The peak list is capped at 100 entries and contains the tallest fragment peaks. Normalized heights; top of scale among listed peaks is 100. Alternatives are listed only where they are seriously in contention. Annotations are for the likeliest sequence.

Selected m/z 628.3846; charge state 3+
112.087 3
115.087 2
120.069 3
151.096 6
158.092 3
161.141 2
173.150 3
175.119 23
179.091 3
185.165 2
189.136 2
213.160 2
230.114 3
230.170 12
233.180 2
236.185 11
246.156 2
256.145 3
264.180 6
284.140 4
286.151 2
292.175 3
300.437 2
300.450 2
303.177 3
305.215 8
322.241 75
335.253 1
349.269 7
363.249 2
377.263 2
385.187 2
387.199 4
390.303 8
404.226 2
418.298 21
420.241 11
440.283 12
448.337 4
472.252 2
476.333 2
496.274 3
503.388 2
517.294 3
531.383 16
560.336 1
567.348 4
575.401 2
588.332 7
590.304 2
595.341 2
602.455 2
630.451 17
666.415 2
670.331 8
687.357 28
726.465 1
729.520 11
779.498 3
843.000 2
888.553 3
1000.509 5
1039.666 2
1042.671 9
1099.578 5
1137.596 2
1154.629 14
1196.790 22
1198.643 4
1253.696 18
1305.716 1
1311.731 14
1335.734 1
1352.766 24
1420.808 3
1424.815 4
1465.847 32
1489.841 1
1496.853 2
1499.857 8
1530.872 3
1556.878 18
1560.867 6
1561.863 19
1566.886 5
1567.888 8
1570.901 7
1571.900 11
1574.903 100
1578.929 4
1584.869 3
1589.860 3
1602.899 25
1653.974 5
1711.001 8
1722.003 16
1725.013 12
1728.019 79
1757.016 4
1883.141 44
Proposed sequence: no reliable match
Measured neutral mass: 1882.132 Da

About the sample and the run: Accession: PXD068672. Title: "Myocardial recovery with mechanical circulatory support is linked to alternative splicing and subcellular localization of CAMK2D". The sample derives from Homo sapiens. Conditions of this sample: material: left ventricular myocardium. Proteolytic enzyme: trypsin. These spectra were measured on Q Exactive HF-X. Multiply charged fragments may be listed at their singly charged m/z, since the data were charge-deconvoluted.